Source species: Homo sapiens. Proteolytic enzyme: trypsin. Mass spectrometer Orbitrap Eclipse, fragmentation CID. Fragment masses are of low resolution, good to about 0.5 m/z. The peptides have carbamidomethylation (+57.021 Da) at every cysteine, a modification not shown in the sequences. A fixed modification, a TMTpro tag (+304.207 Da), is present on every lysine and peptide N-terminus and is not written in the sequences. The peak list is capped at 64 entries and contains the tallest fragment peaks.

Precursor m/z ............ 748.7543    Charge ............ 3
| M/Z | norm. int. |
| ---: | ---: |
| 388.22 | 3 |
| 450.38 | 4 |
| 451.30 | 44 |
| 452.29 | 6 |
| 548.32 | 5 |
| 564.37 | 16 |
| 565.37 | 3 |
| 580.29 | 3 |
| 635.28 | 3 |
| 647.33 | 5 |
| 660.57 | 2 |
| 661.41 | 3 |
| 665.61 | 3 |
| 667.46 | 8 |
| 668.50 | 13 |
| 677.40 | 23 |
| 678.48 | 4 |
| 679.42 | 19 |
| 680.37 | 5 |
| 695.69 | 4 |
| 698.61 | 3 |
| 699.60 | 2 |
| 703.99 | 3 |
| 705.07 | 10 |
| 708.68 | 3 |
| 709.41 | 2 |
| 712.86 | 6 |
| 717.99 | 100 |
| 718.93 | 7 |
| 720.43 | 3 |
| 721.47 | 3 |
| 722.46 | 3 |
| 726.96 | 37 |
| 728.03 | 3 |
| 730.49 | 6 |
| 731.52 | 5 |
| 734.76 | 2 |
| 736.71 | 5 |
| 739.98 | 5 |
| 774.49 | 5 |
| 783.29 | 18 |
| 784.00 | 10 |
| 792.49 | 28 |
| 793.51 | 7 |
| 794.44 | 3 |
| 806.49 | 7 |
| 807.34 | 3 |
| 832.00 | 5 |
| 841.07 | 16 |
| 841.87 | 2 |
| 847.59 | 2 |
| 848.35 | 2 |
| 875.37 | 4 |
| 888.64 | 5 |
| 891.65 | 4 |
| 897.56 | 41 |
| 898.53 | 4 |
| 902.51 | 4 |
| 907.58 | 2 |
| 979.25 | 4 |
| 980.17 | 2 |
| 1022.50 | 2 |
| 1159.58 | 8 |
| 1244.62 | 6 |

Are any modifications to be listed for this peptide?
No reportable modification.

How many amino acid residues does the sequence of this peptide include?
15 residues.

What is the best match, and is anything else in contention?
SVTTLSEDDTVLDLK
ID confidence: 99%

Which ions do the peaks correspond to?
451.30 -> y1, 452.29 -> y1 isotope, 564.37 -> y2, 565.37 -> y2 isotope, 661.41 -> y3-H2O, 667.46 -> y9-H2O++, 668.50 -> b10-H2O++, 677.40 -> b10++, 679.42 -> y3, 680.37 -> y3 isotope, 717.99 -> b11-H2O++, 726.96 -> b11++, 783.29 -> b12++, 792.49 -> y4, 793.51 -> y4 isotope, 806.49 -> b5, 807.34 -> b5 isotope, 841.07 -> b13++, 891.65 -> y5, 897.56 -> b14++, 1022.50 -> b7

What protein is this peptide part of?
Ubiquitin-like domain-containing CTD phosphatase 1 (UBLCP1, Q8WVY7), residues 15 to 29.

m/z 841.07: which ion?
The ion observed at m/z 841.07 is b13++. It represents the first 13 residues (SVTTLSEDDTVLD), charge 2+.

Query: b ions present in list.
b5, b7, b10, b11, b12, b13 and b14.